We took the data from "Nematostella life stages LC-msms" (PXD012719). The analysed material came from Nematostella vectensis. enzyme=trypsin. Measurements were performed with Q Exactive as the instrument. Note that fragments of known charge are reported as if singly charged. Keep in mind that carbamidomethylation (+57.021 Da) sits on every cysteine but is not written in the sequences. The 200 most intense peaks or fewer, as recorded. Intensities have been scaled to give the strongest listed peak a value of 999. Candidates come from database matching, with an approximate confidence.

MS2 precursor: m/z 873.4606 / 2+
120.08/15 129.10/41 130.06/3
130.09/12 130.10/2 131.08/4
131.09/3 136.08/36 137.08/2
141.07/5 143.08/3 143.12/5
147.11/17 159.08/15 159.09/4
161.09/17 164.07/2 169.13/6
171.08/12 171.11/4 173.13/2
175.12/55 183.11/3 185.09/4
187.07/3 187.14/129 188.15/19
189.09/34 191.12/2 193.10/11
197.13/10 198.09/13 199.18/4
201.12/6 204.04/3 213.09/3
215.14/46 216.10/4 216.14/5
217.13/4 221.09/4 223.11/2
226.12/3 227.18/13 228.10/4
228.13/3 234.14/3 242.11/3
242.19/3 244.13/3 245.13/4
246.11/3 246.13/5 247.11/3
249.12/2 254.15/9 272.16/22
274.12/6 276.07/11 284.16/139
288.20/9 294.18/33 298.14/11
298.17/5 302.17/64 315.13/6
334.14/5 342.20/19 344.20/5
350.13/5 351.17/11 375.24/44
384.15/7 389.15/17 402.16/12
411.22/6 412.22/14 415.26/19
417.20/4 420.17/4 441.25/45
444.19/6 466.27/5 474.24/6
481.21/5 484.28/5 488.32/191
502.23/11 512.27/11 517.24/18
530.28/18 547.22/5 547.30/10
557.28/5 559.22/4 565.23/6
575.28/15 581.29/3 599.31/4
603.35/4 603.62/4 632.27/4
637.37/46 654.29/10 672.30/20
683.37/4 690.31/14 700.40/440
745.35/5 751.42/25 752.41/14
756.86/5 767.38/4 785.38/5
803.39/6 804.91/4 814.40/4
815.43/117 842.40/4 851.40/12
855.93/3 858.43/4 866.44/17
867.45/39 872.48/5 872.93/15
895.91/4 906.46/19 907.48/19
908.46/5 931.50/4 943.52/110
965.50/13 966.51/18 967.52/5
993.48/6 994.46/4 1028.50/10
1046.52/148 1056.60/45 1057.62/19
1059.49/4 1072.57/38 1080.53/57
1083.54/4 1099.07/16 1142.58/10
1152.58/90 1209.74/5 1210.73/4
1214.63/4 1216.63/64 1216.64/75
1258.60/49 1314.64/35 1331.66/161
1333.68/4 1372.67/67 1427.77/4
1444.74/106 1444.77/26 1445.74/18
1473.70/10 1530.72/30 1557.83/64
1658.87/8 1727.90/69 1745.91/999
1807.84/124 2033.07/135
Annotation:
161.09,a2
171.08,b2-H2O
173.13,int. IS-CO
175.12,y1
183.11,int. IS-H2O
185.09,int. DP-CO
187.14,int. TI-CO
188.15,int. TI-CO isotope
189.09,b2
197.13,int. TI-H2O
199.18,int. IL-CO
201.12,int. IS
213.09,int. DP
215.14,int. TI
216.14,int. TI isotope
227.18,int. IL
242.19,int. LK
244.13,int. KD
246.13,int. CL-CO
274.12,int. CL
276.07,int. DC
284.16,b3-H2O
288.20,y2
302.17,b3
342.20,int. ILD
375.24,y3
389.15,int. LDC
415.26,b4
488.32,y4
502.23,int. ILDC
512.27,b5-H2O
517.24,int. DCLK
530.28,b5
672.30,b6-H2O
683.37,y6-NH3
690.31,b6
700.40,y6
785.38,b7-H2O
803.39,b7
815.43,y7
943.52,y8
1028.50,b9-H2O
1046.52,b9
1056.60,y9
1216.63,y10
1258.60,b11
1314.64,y11-NH3
1331.66,y11
1444.74,y12
1445.74,y12 isotope
1557.83,y13
1658.87,y14
1745.91,prec
Best hit: STILDCLKDPDISIR 99%
Monoisotopic mass: 1744.9029 Da
Precursor mass error: +2.1 ppm
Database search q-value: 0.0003
Protein match: Clathrin/coatomer adaptor adaptin-like N-terminal domain-containing protein (NEMVEDRAFT_v1g102295, A7S2T7)
Observed mass: 1744.907 Da
Stretches of unproven order: P10-D11